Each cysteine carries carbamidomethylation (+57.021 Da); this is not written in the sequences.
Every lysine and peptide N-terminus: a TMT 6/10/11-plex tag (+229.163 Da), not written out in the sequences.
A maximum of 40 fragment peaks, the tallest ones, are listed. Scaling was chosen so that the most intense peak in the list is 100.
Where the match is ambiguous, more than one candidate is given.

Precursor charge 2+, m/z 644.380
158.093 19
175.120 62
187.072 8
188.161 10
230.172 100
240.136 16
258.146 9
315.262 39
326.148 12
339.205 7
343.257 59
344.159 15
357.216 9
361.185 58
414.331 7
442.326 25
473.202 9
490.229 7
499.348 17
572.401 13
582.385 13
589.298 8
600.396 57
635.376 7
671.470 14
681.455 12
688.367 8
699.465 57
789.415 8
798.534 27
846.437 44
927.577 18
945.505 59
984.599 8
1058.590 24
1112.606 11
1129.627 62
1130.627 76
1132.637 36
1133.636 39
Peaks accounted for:
ion	m/z
y1	175.12
y3	361.19
y4	490.23
y5	589.30
y6	688.37
y7	789.42
y8	846.44
y9	945.51
b1	343.26
b2	442.33
b3	499.35
b4	600.40
b5	699.47
b6	798.53
b7	927.58
b8	984.60
y1-NH3	158.09
y3-NH3	344.16
y4-NH3	473.20
b4-H2O	582.39
b5-H2O	681.46
a1	315.26
a2	414.33
a4	572.40
a5	671.47
prec-H2O++	635.38
internal EG	187.07
internal VGT-H2O	240.14
internal VGT	258.15
internal VGTV	357.22
tag ion	230.17
Proposed peptide: LVGTVVEGER
Assignment confidence: very high
Alternatives: none in contention
Theoretical neutral mass: 1286.7397 Da
Intensity explained: 75%
Bonds covered: 9 of 9
From protein: Riboflavin biosynthesis protein (Dhaf_3672, B8FR02)
Protein's organism: Desulfitobacterium hafniense

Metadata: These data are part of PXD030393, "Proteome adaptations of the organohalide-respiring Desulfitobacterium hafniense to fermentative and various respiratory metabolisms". The biological source of the sample is Desulfitobacterium hafniense DCB-2. The sample: strain: DCB-2; material: cells; extract: OFF-Gel peptide fraction; fraction: 02. Digested with trypsin. Instrument: Orbitrap Fusion Lumos; fragmentation: HCD.